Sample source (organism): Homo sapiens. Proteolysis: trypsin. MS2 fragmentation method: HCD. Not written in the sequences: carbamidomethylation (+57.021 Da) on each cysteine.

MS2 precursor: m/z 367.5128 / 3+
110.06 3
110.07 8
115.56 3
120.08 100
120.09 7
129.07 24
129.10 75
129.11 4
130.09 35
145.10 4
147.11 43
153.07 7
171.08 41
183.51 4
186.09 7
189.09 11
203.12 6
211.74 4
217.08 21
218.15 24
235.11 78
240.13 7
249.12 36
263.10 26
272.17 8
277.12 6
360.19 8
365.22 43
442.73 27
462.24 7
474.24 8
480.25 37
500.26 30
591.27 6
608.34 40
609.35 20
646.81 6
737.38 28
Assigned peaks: 147.11 is y1; 218.15 is y2; 365.22 is y3; 480.25 is y4; 608.34 is y5; 737.38 is y6; 442.73 is y7 2+; 217.08 is b2; 129.10 is y1-H2O; 130.09 is y1-NH3; 462.24 is y4-H2O; 360.19 is y6-H2O 2+; 189.09 is a2; 235.11 is internal-DF-CO; 249.12 is internal-FQ[Deamidated]-CO; 263.10 is internal-DF; 277.12 is internal-FQ[Deamidated]; 120.08 is immonium F
Rank 1: TDFQ[Deamidated]KDFAK
Chance of being right: 99%
Chemical formula: C50H73N11O17 | Precursor error: -1.8 ppm | Observed mass: 1099.517 Da | Order not fixed by the main ion series: T1-D2